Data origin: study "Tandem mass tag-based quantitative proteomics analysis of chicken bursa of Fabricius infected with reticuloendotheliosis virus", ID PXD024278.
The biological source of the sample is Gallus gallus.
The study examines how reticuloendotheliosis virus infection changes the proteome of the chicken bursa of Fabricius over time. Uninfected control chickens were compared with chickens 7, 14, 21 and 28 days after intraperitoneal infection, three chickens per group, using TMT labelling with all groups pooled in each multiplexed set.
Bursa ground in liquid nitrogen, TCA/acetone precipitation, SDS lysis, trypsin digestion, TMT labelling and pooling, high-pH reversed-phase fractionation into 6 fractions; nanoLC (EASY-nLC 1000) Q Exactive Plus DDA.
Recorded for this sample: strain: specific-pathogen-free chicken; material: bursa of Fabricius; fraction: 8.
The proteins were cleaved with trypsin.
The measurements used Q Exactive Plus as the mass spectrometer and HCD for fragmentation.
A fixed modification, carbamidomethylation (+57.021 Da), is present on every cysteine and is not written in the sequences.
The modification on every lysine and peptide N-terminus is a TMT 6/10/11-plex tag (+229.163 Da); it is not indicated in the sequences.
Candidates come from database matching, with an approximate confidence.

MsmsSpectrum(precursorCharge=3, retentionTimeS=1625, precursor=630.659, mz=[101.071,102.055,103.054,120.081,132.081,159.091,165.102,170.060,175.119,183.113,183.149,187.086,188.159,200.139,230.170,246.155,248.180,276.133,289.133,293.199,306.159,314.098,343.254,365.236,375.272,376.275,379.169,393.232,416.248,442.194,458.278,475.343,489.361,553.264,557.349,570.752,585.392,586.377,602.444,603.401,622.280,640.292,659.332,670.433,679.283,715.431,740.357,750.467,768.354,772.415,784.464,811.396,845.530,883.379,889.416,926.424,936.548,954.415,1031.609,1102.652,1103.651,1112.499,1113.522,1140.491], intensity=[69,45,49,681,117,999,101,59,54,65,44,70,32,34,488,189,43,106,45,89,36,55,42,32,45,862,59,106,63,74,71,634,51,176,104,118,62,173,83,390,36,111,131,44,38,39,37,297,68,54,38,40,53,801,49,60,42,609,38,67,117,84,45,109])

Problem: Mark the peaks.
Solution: 376.28 = y1 +K | 475.34 = y2 +V | 603.40 = y3 +Q | 750.47 = y4 +F | 936.55 = y5 +W | 393.23 = b1 +Y | 553.26 = b2 +C | 640.29 = b3 +S | 768.35 = b4 +Q | 883.38 = b5 +D | 954.42 = b6 +A | 1140.49 = b7 +W | 585.39 = y3-18 | 586.38 = y3-17 | 740.36 = y10-18^2+ | 622.28 = b3-18 | 365.24 = a1 | 926.42 = a6 | 1112.50 = a7 | 276.13 = internal FQ | 101.07 = Imm-Q | 120.08 = Imm-F | 159.09 = Imm-W | 230.17 = intact tag

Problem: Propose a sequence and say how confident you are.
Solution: YCSQDAWFQVK
Posterior probability: 99%

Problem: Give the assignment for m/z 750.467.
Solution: It is y4 at m/z 750.467: the last 4 residues (FQVK), charge 1+.

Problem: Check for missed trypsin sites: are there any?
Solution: None were missed.